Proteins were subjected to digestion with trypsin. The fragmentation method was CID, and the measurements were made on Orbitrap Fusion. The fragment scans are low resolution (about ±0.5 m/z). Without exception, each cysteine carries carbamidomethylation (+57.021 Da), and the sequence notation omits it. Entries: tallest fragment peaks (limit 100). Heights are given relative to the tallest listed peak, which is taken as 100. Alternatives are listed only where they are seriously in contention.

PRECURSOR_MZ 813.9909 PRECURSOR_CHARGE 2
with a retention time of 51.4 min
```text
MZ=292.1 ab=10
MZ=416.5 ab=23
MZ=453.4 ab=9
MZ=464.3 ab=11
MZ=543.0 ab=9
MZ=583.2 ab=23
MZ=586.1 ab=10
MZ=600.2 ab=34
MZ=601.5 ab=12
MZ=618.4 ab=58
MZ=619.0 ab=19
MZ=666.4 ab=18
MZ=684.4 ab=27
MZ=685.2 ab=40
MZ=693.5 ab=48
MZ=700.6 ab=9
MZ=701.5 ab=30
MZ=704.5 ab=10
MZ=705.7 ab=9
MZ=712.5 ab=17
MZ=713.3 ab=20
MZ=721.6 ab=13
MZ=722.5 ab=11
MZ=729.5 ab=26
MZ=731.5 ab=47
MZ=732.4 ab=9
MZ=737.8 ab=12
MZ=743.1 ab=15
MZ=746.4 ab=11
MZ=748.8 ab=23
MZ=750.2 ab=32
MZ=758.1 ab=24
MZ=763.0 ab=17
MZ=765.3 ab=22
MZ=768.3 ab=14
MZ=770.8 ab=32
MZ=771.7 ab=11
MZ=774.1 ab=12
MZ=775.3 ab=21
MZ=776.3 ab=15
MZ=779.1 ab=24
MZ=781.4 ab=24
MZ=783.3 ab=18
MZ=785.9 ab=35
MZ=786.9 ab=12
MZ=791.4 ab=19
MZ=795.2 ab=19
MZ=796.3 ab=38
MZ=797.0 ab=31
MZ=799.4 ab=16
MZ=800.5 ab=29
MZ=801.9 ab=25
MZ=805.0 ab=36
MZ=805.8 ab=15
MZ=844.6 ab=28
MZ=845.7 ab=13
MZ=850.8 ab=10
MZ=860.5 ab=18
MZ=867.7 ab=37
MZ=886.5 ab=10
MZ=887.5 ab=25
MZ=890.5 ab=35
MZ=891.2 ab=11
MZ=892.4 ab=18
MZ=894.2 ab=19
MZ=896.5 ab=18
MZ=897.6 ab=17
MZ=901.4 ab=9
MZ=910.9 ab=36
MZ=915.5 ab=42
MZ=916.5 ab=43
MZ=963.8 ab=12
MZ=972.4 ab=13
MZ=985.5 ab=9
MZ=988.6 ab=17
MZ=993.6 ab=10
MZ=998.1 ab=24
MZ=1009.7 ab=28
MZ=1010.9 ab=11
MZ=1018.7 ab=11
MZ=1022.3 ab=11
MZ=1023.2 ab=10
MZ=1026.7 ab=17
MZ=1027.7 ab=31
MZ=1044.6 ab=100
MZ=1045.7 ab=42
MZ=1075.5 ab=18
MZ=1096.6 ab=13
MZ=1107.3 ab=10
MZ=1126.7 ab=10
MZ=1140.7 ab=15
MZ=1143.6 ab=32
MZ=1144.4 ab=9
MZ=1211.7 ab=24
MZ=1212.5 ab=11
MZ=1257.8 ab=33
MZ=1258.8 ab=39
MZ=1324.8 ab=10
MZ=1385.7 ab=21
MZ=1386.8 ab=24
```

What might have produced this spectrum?
LKQNVEALLSDLKR (prob. 99%)

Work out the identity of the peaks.
416.5 is y3 | 583.2 is b5 | 618.4 is y5 | 684.4 is a6 | 693.5 is y12^2 | 712.5 is b6 | 731.5 is y6 | 732.4 is y6 iso1 | 805.0 is prec-H2O^2 | 844.6 is y7 | 845.7 is y7 iso1 | 896.5 is b8 | 915.5 is y8 | 1009.7 is b9 | 1010.9 is b9 iso1 | 1044.6 is y9 | 1045.7 is y9 iso1 | 1096.6 is b10 | 1126.7 is y10-NH3 | 1143.6 is y10 | 1211.7 is b11 | 1212.5 is b11 iso1 | 1257.8 is y11 | 1324.8 is b12 | 1385.7 is y12

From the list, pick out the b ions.
b5, b6, b8, b9, b10, b11 and b12.

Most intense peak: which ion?
Peak m/z 1044.6 -> y9: the last 9 residues (EALLSDLKR), charge 1+.

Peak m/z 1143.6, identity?
That peak, m/z 1143.6, is y10: the last 10 residues (VEALLSDLKR), charge 1+.